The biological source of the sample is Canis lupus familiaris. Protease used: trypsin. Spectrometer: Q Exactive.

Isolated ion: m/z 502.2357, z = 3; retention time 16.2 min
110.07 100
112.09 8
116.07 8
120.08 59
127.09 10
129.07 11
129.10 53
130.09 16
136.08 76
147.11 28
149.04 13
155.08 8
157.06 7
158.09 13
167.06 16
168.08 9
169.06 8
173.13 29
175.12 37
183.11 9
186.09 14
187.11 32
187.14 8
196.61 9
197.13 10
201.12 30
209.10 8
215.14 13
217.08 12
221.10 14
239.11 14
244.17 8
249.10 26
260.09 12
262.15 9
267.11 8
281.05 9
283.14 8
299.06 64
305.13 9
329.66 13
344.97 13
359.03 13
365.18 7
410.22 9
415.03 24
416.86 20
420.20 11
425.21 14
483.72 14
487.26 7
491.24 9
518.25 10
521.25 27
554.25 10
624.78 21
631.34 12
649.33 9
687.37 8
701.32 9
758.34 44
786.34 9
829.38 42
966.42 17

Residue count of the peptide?
Number of residues: 14.

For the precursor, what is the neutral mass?
1503.685 Da, i.e. (m/z − 1.00728) × 3.

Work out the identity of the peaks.
110.07  Imm-H
112.09  Imm-R-NH3
120.08  Imm-F
127.09  int PG-CO
129.07  int GA
136.08  Imm-Y
155.08  int PG
158.09  a2
168.08  b2-H2O
169.06  b2-NH3
175.12  y1
186.09  b2
209.10  int HA
239.11  b3-H2O
262.15  y2
283.14  int PGQ
329.66  b7-H2O++
365.18  b8-H2O++
416.86  y11+++
420.20  int PGQH
425.21  y3
483.72  y8++
521.25  b6-H2O
554.25  y4
624.78  y11++
701.32  y5
758.34  y6
829.38  y7
966.42  y8

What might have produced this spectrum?
QGAPGQHAGFEYSR
Reliability: 0.99
Other candidates: none found